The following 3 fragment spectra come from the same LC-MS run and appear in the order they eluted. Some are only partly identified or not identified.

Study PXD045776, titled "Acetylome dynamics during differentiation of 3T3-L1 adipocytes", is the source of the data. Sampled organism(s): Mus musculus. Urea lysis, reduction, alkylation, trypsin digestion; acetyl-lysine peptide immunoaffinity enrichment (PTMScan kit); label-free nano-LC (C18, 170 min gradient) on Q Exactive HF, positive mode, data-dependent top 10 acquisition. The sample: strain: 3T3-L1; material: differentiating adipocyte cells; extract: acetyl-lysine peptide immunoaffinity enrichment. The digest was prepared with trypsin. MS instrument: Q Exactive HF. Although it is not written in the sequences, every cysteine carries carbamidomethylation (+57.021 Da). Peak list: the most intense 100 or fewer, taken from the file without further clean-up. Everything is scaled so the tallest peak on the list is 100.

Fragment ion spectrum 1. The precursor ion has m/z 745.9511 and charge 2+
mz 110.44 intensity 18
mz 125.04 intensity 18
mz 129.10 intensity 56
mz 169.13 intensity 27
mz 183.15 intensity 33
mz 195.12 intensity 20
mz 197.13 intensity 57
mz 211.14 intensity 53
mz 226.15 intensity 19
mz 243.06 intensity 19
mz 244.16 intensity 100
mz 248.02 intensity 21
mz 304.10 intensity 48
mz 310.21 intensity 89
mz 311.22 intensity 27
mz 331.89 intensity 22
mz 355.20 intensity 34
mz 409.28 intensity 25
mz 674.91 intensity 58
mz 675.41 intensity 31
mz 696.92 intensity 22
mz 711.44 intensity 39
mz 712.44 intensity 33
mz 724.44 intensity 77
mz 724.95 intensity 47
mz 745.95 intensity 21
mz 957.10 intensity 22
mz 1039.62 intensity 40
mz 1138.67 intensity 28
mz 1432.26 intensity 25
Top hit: VPLVAEK(ac)PLKEPK at M+1
Assignment confidence: medium
Measured neutral mass: 1489.888 Da (M+1 peak)
Marked peaks: 129.10 (y1-H2O) | 169.13 (a2) | 197.13 (b2) | 226.15 (y2-H2O) | 244.16 (y2) | 310.21 (b3) | 311.22 (b3 iso1) | 355.20 (y3-H2O) | 409.28 (b4) | 711.44 (y6)

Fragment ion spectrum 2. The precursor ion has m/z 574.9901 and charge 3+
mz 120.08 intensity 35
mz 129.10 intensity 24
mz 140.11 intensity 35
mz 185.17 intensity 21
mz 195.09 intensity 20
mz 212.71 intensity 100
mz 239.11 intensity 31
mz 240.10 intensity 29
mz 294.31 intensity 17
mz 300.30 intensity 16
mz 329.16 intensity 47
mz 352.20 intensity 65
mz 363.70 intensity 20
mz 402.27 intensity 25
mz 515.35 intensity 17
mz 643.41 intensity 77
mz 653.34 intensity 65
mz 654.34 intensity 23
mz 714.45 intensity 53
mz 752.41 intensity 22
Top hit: THLPGFVEQAGALK(prop)AK
Assignment confidence: fairly high
Bonds covered: 8 of 15
Organism: Mus musculus
Measured neutral mass: 1721.948 Da
Marked peaks: 120.08 (immonium F) | 129.10 (y1-H2O) | 239.11 (b2) | 352.20 (b3) | 402.27 (y3) | 515.35 (y4) | 643.41 (y6) | 653.34 (b6) | 654.34 (b6 iso1) | 714.45 (y7) | 752.41 (b7)

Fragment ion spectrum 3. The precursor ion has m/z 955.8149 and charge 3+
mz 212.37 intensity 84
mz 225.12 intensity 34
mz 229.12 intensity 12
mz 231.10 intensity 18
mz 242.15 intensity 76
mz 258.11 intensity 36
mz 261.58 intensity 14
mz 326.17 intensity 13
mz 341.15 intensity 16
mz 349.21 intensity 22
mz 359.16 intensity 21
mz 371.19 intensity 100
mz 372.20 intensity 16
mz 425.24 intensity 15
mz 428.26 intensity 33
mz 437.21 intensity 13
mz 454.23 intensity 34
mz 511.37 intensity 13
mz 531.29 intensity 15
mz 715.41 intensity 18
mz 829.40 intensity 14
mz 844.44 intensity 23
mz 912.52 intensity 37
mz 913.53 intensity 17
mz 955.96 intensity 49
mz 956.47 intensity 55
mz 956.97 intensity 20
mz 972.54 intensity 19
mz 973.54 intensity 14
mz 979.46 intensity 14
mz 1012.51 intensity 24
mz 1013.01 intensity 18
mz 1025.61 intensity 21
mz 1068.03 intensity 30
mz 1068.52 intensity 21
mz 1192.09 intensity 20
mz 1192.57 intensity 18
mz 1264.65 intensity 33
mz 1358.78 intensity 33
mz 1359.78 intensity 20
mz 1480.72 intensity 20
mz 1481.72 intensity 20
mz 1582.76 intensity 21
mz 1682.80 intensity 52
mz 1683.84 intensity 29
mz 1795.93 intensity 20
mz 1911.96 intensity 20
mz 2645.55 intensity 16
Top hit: IQEITEQLDITTSEYEKEK(prop)LNER
Assignment confidence: fairly high
Bonds covered: 10 of 22
Organism: Mus musculus
Measured neutral mass: 2864.423 Da
Marked peaks: 225.12 (b2-NH3) | 229.12 (int LD) | 231.10 (int TE) | 242.15 (b2) | 258.11 (int QE) | 341.15 (int TEQ-H2O) | 359.16 (int TEQ) | 371.19 (b3) | 372.20 (b3 iso1) | 531.29 (y4) | 715.41 (y5) | 844.44 (y6) | 972.54 (y7) | 973.54 (y7 iso1) | 1012.51 (y16++) | 1013.01 (y16++ iso1) | 1068.03 (y17-NH3++) | 1264.65 (y9) | 1480.72 (y11) | 1481.72 (y11 iso1) | 1682.80 (y13)